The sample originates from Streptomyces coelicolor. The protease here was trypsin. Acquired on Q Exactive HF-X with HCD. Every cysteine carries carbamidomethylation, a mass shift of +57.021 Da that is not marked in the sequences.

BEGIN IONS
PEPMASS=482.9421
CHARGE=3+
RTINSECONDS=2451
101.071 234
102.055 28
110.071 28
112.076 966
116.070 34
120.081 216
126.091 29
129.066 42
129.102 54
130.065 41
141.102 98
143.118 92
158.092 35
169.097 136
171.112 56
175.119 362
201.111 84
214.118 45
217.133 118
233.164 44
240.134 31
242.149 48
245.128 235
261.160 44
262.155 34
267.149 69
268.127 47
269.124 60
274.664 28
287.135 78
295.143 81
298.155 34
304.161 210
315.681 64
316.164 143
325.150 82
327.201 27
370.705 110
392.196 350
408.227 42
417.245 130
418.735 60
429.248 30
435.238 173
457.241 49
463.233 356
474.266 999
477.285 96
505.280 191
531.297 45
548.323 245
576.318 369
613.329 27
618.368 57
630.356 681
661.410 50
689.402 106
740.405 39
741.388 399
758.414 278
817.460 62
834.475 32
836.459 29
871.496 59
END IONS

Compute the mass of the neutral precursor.
1445.804 Da, found by subtracting 1.00728 from the m/z and multiplying the difference by 3.

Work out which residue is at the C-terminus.
That is arginine (R).

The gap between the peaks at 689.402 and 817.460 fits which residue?
Observed difference: 128.058. Matching residue: glutamine (Q). Residue mass: 128.059.

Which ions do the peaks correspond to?
101.071 is imm Q; 102.055 is imm E; 120.081 is imm F; 141.102 is a2; 143.118 is internal GL-CO; 158.092 is y1-NH3; 169.097 is b2; 171.112 is internal GL; 175.119 is y1; 214.118 is internal K[Formyl]G; 217.133 is internal PF-CO; 233.164 is internal FI-CO; 242.149 is internal IQ; 245.128 is internal PF; 261.160 is internal FI; 267.149 is internal FF-CO; 287.135 is y2-NH3; 295.143 is internal FF; 298.155 is b3-H2O; 304.161 is y2; 315.681 is y5^2+; 316.164 is b3; 327.201 is internal K[Formyl]GL; 370.705 is y6-H2O^2+; 392.196 is internal PFF; 408.227 is internal FFI; 417.245 is y3; 435.238 is a4; 457.241 is y4-NH3; 463.233 is b4; 474.266 is y4; 505.280 is internal PFFI; 548.323 is a5; 576.318 is b5; 613.329 is y5-NH3; 618.368 is internal PFFII; 630.356 is y5; 661.410 is a6; 689.402 is b6; 740.405 is y6-H2O; 741.388 is y6-NH3; 758.414 is y6; 817.460 is b7; 871.496 is y7

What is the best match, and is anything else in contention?
1. APFFIIQK[Formyl]GLER: 0.90

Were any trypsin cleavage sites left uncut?
None present.

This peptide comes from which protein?
3-oxoacyl-[acyl-carrier protein] reductase (SCO6282, Q93S07), residues 134 to 145.

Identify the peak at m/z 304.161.
It is y2 at m/z 304.161: the last 2 residues (ER), charge 1+.